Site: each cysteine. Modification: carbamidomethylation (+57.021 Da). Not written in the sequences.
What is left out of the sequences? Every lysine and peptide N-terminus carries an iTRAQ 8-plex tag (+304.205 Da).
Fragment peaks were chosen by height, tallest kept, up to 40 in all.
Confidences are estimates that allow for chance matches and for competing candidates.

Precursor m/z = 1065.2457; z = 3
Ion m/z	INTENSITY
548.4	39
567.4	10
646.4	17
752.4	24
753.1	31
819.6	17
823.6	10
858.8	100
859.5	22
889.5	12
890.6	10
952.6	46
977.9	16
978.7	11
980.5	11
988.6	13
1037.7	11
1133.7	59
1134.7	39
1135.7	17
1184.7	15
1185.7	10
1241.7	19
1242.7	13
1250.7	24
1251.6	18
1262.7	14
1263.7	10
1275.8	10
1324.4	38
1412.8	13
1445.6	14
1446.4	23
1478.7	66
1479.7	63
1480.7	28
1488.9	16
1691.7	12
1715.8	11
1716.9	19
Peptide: LLDNEVFDLDPDLQEPSQITKR
Conf.: 90%
Close rivals: none in contention
Bond coverage: 8 of 21
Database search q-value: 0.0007
Neutral mass: 3192.715 Da
Assignments:
  567.4 y(7)++
  646.4 b(3)
  752.4 y(10)++
  858.8 y(12)++
  889.5 b(5)
  988.6 b(6)
  1133.7 y(7)
  1134.7 y(7) isotope
  1250.7 b(8)
  1251.6 b(8) isotope
  1262.7 y(8)
  1263.7 y(8) isotope
  1478.7 b(10)
  1479.7 b(10) isotope
  1715.8 y(12)

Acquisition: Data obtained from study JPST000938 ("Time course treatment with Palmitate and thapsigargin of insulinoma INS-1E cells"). Origin (species): Rattus rattus. Sample conditions: material: INS-1E insulinoma cells; strain: INS-1E. The digest was prepared with trypsin. Acquisition: CID on LTQ Orbitrap Velos. MS2 resolution: low (0.5 m/z tolerance).